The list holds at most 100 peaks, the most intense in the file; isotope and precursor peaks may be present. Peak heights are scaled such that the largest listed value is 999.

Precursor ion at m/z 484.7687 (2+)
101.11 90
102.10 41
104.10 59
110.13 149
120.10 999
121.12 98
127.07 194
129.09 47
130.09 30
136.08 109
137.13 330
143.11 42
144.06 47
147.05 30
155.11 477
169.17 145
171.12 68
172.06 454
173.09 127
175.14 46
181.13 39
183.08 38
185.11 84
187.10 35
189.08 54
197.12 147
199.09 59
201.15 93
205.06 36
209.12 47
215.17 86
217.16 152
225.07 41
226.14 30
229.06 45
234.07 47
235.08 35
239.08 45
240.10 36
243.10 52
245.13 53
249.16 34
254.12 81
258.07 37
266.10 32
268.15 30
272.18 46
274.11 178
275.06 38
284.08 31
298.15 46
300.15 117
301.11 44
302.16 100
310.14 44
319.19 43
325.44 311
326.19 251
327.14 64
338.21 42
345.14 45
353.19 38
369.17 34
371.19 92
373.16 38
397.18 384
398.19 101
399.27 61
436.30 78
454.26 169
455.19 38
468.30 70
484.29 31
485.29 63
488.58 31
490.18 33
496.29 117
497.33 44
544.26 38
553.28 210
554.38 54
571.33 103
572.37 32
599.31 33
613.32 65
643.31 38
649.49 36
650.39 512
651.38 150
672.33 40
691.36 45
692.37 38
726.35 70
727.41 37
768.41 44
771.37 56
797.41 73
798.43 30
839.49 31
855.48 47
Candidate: GNFPVEAVK[Label:13C(6)15N(2)] (99%)
Modified residues: a heavy SILAC label on K9
Theoretical neutral mass: 967.5218 Da
Mass error: +1.0 ppm
Cleavages seen: 6 of 8
Protein's organism: Homo sapiens
Measured neutral mass: 967.523 Da
Residues the ladder does not order: G1-N2, E6-A7
Fragment ions: y1 (155.11), y2 (254.12), y4 (454.26), y5 (553.28), y6 (650.39), y6++ (326.19), b2 (172.06), b3 (319.19), y1-H2O (137.13), y4-H2O (436.30), b3-NH3 (302.16), a2 (144.06), F immonium (120.10), y4 iso1 (455.19), y5 iso1 (554.38), y6 iso1 (651.38)

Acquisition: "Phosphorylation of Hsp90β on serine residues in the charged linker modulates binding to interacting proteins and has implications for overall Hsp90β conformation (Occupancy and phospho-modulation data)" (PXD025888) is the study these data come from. The analysed material came from Homo sapiens. Analysis was carried out on Orbitrap Fusion. Fragment masses are of low resolution, good to about 0.5 m/z.